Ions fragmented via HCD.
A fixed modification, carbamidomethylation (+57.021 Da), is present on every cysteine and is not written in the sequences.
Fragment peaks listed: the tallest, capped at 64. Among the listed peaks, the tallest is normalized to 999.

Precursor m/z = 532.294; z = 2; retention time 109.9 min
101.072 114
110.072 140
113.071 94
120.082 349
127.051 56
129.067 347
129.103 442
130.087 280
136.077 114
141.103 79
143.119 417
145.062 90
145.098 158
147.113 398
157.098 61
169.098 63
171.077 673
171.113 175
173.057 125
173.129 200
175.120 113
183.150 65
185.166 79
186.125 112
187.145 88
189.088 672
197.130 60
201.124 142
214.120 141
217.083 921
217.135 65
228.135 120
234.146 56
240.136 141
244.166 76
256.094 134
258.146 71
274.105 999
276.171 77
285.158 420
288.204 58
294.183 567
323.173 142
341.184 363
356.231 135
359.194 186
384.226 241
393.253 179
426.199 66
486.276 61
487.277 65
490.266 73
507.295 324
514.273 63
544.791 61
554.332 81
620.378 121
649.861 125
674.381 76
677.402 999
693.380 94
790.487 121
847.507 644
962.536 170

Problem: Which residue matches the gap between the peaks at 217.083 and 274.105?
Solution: With a residue mass of 57.021, glycine (G) matches the gap of 57.022.

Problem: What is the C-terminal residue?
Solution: K, lysine.

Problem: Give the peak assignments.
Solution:
mz,ion
147.113,y1
294.183,y2
393.253,y3
507.295,y4
620.378,y5
677.402,y6
790.487,y7
847.507,y8
962.536,y9
217.083,b2
274.105,b3
129.103,y1-H2O
130.087,y1-NH3
276.171,y2-H2O
490.266,y4-NH3
256.094,b3-H2O
426.199,b5-H2O
189.088,a2
143.119,int(GL-CO)
145.062,int(N[Deamidated]G-CO)
171.113,int(GL)
173.057,int(N[Deamidated]G)
186.125,int(NV-CO)
214.120,int(NV)
228.135,int(IN)
285.158,int(GIN)
384.226,int(GINV)
120.082,immonium F

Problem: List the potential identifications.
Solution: TN[Deamidated]GLGINVFK
Probability correct: 0.99

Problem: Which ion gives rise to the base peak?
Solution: That's b3 at m/z 274.105, in other words the first 3 residues (TNG), charge 1+.

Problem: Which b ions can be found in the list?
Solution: b2 and b3.